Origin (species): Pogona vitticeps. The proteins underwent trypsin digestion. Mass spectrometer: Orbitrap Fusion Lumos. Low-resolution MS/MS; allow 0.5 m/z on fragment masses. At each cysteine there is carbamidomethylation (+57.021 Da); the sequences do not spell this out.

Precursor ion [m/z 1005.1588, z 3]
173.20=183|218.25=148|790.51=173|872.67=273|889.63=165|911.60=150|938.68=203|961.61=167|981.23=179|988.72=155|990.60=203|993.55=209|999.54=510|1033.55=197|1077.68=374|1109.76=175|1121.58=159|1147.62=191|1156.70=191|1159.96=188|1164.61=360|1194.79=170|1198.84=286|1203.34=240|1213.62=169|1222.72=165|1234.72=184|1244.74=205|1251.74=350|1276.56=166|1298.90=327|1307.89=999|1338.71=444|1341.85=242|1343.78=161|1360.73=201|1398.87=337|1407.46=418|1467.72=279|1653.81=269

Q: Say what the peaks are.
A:
ion	m/z
y2 +AK	218.25
y7	790.51
y8 +V	889.63
y9 +T	990.60
y10 +S	1077.68
y11 +S	1164.61
y12 +S	1251.74
y13 +S	1338.71
y14 +E	1467.72
y16 +GE	1653.81
y23++	1159.96
y26++ +PAK	1307.89
y29++ +GAA	1407.46
y29+++	938.68
b10	911.60
b13 +SAS	1156.70
b14 +G	1213.62
b15 +F	1360.73
b29++	1398.87
y11-NH3	1147.62
y12-NH3	1234.72
y26-H2O++	1298.90
a2	173.20
precursor-H2O+++	999.54

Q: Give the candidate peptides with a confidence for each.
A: SIGAAPAKSQSASGFGEESSSSTVETKVDAK
Certainty: 99%